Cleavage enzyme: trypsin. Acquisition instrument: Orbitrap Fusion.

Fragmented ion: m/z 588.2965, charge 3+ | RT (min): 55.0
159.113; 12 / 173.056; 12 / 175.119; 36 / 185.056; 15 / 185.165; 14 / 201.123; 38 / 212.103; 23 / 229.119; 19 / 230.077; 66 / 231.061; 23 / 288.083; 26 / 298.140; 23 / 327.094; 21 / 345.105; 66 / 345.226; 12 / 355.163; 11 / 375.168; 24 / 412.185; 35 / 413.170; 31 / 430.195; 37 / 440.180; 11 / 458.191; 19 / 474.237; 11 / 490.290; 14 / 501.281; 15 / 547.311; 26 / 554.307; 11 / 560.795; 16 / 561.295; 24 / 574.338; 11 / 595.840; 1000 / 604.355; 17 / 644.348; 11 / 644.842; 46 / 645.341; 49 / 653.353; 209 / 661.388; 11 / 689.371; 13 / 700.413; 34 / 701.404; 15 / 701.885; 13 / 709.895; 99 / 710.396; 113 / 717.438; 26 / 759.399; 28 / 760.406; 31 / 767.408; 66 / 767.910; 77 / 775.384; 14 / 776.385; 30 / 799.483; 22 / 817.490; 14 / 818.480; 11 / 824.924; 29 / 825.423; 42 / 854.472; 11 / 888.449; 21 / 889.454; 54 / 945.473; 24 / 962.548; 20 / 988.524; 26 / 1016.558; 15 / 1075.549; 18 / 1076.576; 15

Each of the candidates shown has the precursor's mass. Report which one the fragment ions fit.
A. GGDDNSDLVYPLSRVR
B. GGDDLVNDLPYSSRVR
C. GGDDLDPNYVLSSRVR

C, peptide GGDDLDPNYVLSSRVR. Matched b and y ions: 6 for A, 9 for B and 13 for C.

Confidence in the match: confident
Peak identities: internal GD (173.056) | y_1 (175.119) | internal LS (201.123) | internal PN (212.103) | internal DL (229.119) | b_3 (230.077) | internal DD (231.061) | internal GDD (288.083) | b_4-H2O (327.094) | b_4 (345.105) | internal PNY (375.168) | a_5 (430.195) | b_5-H2O (440.180) | b_5 (458.191) | internal PNYV (474.237) | y_8++ (490.290) | y_9++ (547.311) | y_10++ (595.840) | y_5 (604.355) | y_11-H2O++ (644.348) | y_11-NH3++ (644.842) | y_11-NH3++ 13C (645.341) | y_11++ (653.353) | y_6-NH3 (700.413) | y_12++ (709.895) | y_12++ 13C (710.396) | y_6 (717.438) | y_13++ (767.408) | y_13++ 13C (767.910) | y_7-NH3 (799.483) | y_14++ (824.924) | y_14++ 13C (825.423) | y_8-NH3 (962.548)